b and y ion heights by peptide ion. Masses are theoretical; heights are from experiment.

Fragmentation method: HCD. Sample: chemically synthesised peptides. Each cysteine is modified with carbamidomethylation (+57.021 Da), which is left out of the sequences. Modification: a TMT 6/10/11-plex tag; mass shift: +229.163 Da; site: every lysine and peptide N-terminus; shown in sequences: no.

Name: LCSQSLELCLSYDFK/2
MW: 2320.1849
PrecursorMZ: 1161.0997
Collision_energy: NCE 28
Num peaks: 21
343.254 200 b(1)
376.276 260 y(1)
503.285 130 b(2)
523.344 999 y(2)
590.317 70 b(3)
638.371 150 y(3)
718.376 180 b(4)
801.434 110 y(4)
805.408 140 b(5)
888.466 210 y(5)
918.492 160 b(6)
1001.551 80 y(6)
1047.534 230 b(7)
1274.665 100 y(8)
1320.649 50 b(9)
1403.708 60 y(9)
1433.733 30 b(10)
1516.792 20 y(10)
1520.765 10 b(11)
1603.824 40 y(11)
1798.855 40 b(13)

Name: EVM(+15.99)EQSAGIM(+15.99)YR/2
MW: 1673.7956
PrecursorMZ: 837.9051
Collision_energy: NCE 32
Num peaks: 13
175.119 428 y(1)
338.182 143 y(2)
359.213 999 b(1)
458.281 714 b(2)
605.317 143 b(3)
734.359 285 b(4)
813.392 143 y(7)
862.418 143 b(5)
941.451 285 y(8)
1020.487 143 b(7)
1070.494 143 y(9)
1077.508 285 b(8)
1190.592 285 b(9)

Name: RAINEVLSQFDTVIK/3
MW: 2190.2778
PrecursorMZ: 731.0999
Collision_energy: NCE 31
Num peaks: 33
294.718 10 y(3) 2+
342.721 20 b(4) 2+
376.276 529 y(1)
386.271 10 b(1)
407.243 240 b(5) 2+
456.777 300 b(6) 2+
489.360 999 y(2)
513.319 430 b(7) 2+
540.319 20 y(7) 2+
556.835 260 b(8) 2+
570.393 20 b(3)
588.428 380 y(3)
620.864 669 b(9) 2+
684.435 20 b(4)
689.476 539 y(4)
694.398 350 b(10) 2+
751.912 919 b(11) 2+
802.436 430 b(12) 2+
804.503 569 y(5)
813.478 80 b(5)
851.970 320 b(13) 2+
908.512 90 b(14) 2+
912.546 150 b(6)
951.571 420 y(6)
1025.630 190 b(7)
1079.630 110 y(7)
1112.662 120 b(8)
1166.662 180 y(8)
1240.721 130 b(9)
1279.746 60 y(9)
1378.814 10 y(10)
1387.790 20 b(10)
1502.816 40 b(11)

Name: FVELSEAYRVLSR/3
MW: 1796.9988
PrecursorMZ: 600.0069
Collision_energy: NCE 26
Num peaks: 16
175.119 350 y(1)
262.151 50 y(2)
377.239 70 b(1)
432.756 999 y(7) 2+
474.303 150 y(4)
476.307 80 b(2)
597.336 819 y(10) 2+
605.350 450 b(3)
662.859 100 b(9) 2+
711.391 230 y(12) 2+
712.393 80 b(10) 2+
718.434 170 b(4)
768.935 250 b(11) 2+
805.466 90 b(5)
812.451 549 b(12) 2+
934.508 390 b(6)